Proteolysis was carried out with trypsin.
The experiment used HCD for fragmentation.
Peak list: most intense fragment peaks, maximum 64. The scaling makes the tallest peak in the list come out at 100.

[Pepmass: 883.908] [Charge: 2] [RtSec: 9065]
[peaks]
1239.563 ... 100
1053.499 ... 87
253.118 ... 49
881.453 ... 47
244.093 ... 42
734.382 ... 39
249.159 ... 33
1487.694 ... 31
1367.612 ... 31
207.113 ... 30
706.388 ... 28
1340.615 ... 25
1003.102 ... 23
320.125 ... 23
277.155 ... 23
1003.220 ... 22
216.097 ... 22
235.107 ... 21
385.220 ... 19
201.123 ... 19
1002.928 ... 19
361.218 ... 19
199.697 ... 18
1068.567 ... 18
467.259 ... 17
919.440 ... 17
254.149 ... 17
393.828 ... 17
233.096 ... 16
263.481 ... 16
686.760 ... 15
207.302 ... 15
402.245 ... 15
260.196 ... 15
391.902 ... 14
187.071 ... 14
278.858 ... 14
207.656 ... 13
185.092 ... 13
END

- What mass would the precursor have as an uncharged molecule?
  It is 1765.801 Da, since (m/z − 1.00728) × 2 gives that value.

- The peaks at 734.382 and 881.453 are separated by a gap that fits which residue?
  The gap is 147.071, which matches phenylalanine (F), residue mass 147.068.

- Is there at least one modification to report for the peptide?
  No modifications to list.

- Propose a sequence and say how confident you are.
  LRDVSYFGDADQFSF
Confidence: firm

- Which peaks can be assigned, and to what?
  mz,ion
253.118,y2
385.220,b3
734.382,b6
881.453,b7
1053.499,b9
1239.563,b11
1367.612,b12
235.107,y2-H2O
467.259,b4-NH3
706.388,a6
187.071,int(DA)
216.097,int(DQ-CO)
244.093,int(DQ)
320.125,int(FGD)